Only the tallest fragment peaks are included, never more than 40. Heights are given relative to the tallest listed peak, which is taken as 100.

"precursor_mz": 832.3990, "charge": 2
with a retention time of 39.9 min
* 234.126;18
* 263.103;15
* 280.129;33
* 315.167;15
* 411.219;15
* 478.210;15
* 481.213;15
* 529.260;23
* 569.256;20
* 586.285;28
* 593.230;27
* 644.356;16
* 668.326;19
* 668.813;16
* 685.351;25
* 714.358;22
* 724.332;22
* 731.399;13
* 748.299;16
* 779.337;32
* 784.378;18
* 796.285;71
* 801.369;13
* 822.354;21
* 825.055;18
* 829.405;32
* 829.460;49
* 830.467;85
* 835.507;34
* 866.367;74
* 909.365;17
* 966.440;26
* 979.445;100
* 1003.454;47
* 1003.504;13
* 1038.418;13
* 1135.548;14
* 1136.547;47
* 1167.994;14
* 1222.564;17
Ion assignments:
y4	478.210
b5	529.260
b6-NH3	569.256
b6	586.285
y5	593.230
b7-NH3	668.326
y13^2+	668.813
b7	685.351
y7	779.337
y8	866.367
y9	979.445
y11	1135.548
y12	1222.564
Best candidate: VLDNSGVLSSVDGNC[Carbamidomethyl]K 0.99
Modifications: carbamidomethylation on C15; Molecular formula: C67H114N20O27S; Intensity explained: 36%; Bond coverage: 9 of 15; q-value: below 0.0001; Precursor neutral mass: 1662.783 Da

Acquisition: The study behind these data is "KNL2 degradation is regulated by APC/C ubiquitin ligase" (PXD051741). Sample from Arabidopsis thaliana. Sample conditions: extract: IgG bead affinity purification, in-gel tryptic digest. Proteins were digested with trypsin. Measurements were performed with maXis as the instrument.